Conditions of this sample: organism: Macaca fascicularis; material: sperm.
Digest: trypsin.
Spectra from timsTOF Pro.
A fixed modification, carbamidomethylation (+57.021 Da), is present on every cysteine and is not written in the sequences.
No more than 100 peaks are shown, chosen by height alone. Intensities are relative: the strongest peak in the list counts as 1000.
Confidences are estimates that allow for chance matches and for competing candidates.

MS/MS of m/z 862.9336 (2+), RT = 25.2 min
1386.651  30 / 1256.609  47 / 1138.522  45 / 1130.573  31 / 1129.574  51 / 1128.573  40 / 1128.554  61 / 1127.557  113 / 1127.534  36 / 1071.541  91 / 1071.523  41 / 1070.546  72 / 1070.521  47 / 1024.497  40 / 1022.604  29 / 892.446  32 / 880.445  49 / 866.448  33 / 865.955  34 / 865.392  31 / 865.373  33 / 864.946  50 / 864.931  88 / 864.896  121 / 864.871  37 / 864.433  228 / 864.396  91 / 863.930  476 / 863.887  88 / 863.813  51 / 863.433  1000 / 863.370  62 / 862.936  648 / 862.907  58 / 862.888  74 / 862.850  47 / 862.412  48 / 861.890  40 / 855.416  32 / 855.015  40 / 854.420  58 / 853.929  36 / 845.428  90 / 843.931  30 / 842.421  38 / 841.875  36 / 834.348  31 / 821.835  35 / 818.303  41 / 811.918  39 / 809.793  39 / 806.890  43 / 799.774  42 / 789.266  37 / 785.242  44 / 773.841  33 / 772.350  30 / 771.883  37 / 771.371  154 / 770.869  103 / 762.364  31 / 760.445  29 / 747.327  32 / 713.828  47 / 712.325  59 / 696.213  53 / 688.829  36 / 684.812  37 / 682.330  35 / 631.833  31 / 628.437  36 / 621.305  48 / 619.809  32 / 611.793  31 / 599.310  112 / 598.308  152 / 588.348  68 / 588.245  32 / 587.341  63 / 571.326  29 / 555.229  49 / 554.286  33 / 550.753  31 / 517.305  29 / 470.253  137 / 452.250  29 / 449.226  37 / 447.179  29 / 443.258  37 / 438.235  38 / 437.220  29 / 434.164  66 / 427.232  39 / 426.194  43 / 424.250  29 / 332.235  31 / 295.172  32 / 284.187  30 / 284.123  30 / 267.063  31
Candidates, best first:
1. LAVGEQGPQEEAGQLAK: 0.99
Modified residues: none
Formula: C73H121N21O27
Calculated mass: 1723.8741 Da
Bonds covered: 6 of 16
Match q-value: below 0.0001
Identified fragments: b5-18 at 452.250 | b5 at 470.253 | y6 at 587.341 | b6 at 598.308 | b6 M+1 at 599.310 | y12-17^2 at 619.809 | y14-18^2 at 712.325 | y15-17^2 at 762.364 | y15^2 at 770.869 | y15^2 M+1 at 771.371 | y8 at 845.428 | precursor-18^2 at 853.929 | precursor-17^2 at 854.420 | precursor^2 at 862.936 | precursor^2 M+1 at 863.433 | precursor^2 M+2 at 863.930 | precursor^2 M+3 at 864.433 | b9 at 880.445 | y10 at 1070.546 | y10 M+1 at 1071.541 | y11 at 1127.557 | y11 M+1 at 1128.554 | b11 at 1138.522